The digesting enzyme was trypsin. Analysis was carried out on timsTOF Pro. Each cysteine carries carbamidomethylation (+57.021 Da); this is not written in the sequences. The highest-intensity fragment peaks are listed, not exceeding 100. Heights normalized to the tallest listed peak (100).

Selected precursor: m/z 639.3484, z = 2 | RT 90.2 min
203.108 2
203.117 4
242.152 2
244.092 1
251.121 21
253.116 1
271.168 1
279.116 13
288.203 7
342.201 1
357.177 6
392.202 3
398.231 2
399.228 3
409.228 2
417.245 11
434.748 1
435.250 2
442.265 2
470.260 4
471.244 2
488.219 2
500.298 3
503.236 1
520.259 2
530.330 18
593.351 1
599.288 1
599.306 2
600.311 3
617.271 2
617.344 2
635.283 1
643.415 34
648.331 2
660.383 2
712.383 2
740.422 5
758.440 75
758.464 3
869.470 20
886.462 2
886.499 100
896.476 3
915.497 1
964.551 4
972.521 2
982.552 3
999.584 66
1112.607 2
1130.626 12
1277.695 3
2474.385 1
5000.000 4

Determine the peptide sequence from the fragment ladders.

For the precursor at m/z 639.3484 in charge state 2+, the neutral mass is 1276.682 Da.

The y ions, taken from the C-terminus, build up from water plus a proton (19.018):
y2 288.203: +269.185 = possibly L/I + R
y3 417.245: +129.042 = E
y4 530.330: +113.085 = L/I
y5 643.415: +113.085 = L/I
y6 758.440: +115.025 = D
y7 886.499: +128.059 = Q
y8 999.584: +113.085 = L/I
y9 1130.626: +131.042 = M
MH+ minus the last y ion: 147.06 = F

Take a proton (1.007) as the start and read the b series from the N-terminus:
b2 279.116: +278.109 = possibly D + Y, or F + M
b3 392.202: +113.086 = L/I
b4 520.259: +128.057 = Q
b5 635.283: +115.024 = D

Sequence with mass gaps: FMLQDLLE[gap 269.185]. Mass does not tell L from I, so L stands for either.

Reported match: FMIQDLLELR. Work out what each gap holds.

269.185: LR, 269.185 by calculation
Its calculated mass is 1276.685 Da, and the precursor gives 1276.682.

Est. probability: 99%
Peak assignments:
- y2, 288.203
- y3, 417.245
- y4, 530.330
- y5, 643.415
- y6, 758.440
- y7, 886.499
- y8, 999.584
- y8^2, 500.298
- y9, 1130.626
- b2, 279.116
- b3, 392.202
- b4, 520.259
- b5, 635.283
- y7-NH3, 869.470
- y7-H2O^2, 434.748
- y8-NH3, 982.552
- y9-H2O, 1112.607
- b4-NH3, 503.236
- b5-H2O, 617.271
- a2, 251.121
- parent, 1277.695
- internal IQ, 242.152
- internal QD, 244.092
- internal DLL, 342.201
- internal IQD, 357.177
- internal IQDL, 470.260
- internal DLLE, 471.244
- internal MIQD, 488.219